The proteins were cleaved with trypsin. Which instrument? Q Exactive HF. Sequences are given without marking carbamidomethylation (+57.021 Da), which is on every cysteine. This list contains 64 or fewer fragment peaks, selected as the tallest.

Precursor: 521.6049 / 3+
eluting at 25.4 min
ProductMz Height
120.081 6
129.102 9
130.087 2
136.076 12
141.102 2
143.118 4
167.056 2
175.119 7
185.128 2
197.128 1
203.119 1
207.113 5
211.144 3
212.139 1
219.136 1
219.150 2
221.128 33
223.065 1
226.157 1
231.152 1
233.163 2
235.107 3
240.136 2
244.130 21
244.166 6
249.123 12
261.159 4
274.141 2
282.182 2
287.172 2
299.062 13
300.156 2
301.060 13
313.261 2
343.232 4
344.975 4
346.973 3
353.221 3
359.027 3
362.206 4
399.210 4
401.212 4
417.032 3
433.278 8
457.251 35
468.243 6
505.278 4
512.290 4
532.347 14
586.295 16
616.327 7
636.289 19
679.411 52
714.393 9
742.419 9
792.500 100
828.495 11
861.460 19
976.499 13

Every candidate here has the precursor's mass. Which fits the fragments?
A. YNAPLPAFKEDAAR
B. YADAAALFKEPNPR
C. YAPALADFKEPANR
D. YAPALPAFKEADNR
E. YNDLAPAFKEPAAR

C fits best. Ion types: b and y; matched: 1 for A, 2 for B, 8 for C, 3 for D and 1 for E.

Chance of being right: 99%
Explained peaks: 120.08 [immonium F]; 136.08 [immonium Y]; 175.12 [y1]; 207.11 [a2]; 235.11 [b2]; 240.14 [internal APA]; 282.18 [internal PAL]; 300.16 [internal LAD]; 353.22 [internal APAL]; 457.25 [y4]; 468.24 [internal PALAD]; 586.30 [y5]; 616.33 [y11^2]; 714.39 [y6]; 861.46 [y7]; 976.50 [y8]